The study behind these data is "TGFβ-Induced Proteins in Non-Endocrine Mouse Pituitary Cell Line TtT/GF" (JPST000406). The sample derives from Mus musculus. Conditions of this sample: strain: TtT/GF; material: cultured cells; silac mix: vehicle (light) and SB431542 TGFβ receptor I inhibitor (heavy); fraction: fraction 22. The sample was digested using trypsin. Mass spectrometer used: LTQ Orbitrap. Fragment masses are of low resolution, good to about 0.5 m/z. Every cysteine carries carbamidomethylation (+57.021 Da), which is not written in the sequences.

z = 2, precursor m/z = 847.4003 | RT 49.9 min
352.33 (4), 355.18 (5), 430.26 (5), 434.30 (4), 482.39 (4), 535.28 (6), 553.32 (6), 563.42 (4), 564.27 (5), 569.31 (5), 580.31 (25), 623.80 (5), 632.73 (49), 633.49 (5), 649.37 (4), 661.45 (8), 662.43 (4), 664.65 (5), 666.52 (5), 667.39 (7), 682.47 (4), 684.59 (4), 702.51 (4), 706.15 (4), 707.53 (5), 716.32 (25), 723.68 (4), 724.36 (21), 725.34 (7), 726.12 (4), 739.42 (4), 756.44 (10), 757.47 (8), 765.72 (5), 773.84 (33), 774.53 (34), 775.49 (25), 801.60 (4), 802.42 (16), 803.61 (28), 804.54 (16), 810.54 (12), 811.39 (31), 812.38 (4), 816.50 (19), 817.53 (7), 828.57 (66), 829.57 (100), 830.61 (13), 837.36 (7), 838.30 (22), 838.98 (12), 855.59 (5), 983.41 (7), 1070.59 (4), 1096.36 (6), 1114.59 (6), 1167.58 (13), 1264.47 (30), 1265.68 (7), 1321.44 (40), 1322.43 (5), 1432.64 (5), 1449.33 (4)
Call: FPQGPPSQMGSPMGNR(+6.02) (99%)
PTMs: a heavy SILAC label on R16
Molecular formula: C65[13C]6H110N22O22S2
Theoretical neutral mass: 1692.7808 Da
Precursor mass error: +3.1 ppm
Bonds covered: 11 of 15
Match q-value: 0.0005
Protein: Paraspeckle component 1 (Pspc1, Q8R326)
Neutral mass: 1692.786 Da
Stretches of unproven order: P2-Q3, P12-M13, G14-R16
Identified fragments: 352.33 (y3), 580.31 (y5), 667.39 (y6), 724.36 (y7), 855.59 (y8), 983.41 (y9), 1070.59 (y10), 1167.58 (y11), 1264.47 (y12), 632.73 (y12^2+), 1321.44 (y13), 661.45 (y13^2+), 773.84 (y15^2+), 430.26 (b4), 1114.59 (b11), 563.42 (y5-NH3), 649.37 (y6-H2O), 837.36 (y8-H2O), 1432.64 (y14-NH3), 716.32 (y14-H2O^2+), 355.18 (b3-H2O), 1096.36 (b11-H2O), 1322.43 (y13 iso1)